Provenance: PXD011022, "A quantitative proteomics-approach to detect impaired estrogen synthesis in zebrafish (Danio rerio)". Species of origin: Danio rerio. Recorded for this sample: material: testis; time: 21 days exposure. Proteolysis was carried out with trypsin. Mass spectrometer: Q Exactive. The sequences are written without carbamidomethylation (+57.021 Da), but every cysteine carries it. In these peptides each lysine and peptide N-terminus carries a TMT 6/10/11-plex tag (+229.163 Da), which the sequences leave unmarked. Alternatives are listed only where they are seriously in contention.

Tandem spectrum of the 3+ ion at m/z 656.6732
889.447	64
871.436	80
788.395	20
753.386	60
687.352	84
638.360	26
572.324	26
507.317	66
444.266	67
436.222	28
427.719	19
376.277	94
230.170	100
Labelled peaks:
y1 376.277
y2 507.317
y3 638.360
y4 753.386
b2 444.266
b3 572.324
b4 687.352
b5 788.395
b6 889.447
b6-H2O 871.436
cleaved tag 230.170
Candidate: VDQDTTVQVDMMK
P(correct): 99%
Mods: only the fixed ones
Chemical formula: C77[13C]8H144N18[15N]2O28S2
Intensity explained: 94%
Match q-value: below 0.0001
Measured neutral mass: 1966.998 Da